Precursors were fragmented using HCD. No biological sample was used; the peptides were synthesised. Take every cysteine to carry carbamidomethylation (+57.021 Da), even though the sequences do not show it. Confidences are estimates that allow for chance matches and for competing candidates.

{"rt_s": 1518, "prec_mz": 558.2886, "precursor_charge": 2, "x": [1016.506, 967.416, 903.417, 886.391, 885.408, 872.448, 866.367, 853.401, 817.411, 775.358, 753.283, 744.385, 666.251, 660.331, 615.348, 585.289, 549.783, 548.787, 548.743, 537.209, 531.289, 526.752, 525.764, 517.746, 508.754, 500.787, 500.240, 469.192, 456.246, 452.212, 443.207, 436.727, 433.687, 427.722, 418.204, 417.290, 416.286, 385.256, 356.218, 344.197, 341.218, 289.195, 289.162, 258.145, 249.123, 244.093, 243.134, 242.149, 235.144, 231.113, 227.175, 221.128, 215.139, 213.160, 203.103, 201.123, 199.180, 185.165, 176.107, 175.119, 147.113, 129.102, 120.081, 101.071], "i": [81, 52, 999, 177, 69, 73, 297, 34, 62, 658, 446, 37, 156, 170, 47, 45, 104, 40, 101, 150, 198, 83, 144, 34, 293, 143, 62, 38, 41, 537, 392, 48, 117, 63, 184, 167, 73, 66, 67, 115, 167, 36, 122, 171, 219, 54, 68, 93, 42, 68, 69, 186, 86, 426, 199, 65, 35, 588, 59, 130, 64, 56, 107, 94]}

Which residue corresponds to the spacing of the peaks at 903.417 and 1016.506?
The gap comes to 113.089. The residue that fits is leucine or isoleucine (L/I), residue mass 113.084.

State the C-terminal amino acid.
It is arginine (R).

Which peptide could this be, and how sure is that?
VLQDELENR
Confidence in the match: 99%
Close rivals: none found

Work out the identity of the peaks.
101.071: imm. Q | 175.119: y1 | 185.165: a2 | 213.160: b2 | 215.139: internal EL-CO | 242.149: internal LQ | 243.134: internal EL | 244.093: internal QD | 289.162: y2 | 341.218: b3 | 418.204: y3 | 443.207: y7-H2O 2+ | 452.212: y7 2+ | 456.246: b4 | 500.240: y8-NH3 2+ | 508.754: y8 2+ | 531.289: y4 | 585.289: b5 | 660.331: y5 | 775.358: y6 | 885.408: y7-H2O | 886.391: y7-NH3 | 903.417: y7 | 1016.506: y8

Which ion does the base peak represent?
m/z 903.417 is assigned as y7, that is, the last 7 residues (QDELENR), charge 1+.

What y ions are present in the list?
y1, y2, y3, y4, y5, y6, y7 and y8.

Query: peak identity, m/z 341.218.
m/z 341.218 corresponds to b3, i.e. the first 3 residues (VLQ), charge 1+.